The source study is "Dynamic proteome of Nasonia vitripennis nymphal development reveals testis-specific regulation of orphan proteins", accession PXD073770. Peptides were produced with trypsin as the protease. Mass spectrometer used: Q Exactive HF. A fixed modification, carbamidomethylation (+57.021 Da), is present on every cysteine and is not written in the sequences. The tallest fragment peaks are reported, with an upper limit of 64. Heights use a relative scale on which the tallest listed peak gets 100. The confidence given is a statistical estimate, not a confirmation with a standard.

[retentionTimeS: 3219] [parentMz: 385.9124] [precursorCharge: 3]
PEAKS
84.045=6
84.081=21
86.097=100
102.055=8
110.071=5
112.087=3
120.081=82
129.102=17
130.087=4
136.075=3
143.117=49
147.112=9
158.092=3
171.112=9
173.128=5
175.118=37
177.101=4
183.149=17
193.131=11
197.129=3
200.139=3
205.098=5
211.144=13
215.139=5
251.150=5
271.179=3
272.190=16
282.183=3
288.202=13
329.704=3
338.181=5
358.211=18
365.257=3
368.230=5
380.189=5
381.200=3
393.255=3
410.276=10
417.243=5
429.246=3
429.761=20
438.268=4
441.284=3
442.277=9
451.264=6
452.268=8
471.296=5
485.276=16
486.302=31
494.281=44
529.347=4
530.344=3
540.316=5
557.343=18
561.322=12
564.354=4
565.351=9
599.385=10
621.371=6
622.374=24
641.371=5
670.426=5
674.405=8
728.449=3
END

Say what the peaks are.
84.081 Imm-K-NH3 | 86.097 Imm-L/I | 112.087 Imm-R-NH3 | 120.081 Imm-F | 158.092 y1-NH3+ | 175.118 y1+ | 183.149 int. PL-CO | 193.131 y3++ | 197.129 b4-NH3++ | 200.139 b2+ | 211.144 int. PL | 215.139 int. IT | 271.179 y2-NH3+ | 288.202 y2+ | 358.211 int. PLF | 368.230 y3-NH3+ | 410.276 b4+ | 429.246 int. APLF | 471.296 int. PLFI | 486.302 y4+ | 529.347 a5+ | 540.316 b5-NH3+ | 557.343 b5+ | 599.385 y5+ | 670.426 b6+ | 728.449 y6-H2O+

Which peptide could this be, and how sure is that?
KAPLFITPLR, very strong, 99%

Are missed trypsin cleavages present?
1, after K1.

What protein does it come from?
Ig-like domain-containing protein (A0A7M7QQW0), residues 4813 to 4822; number of other genes with the same peptide: 10.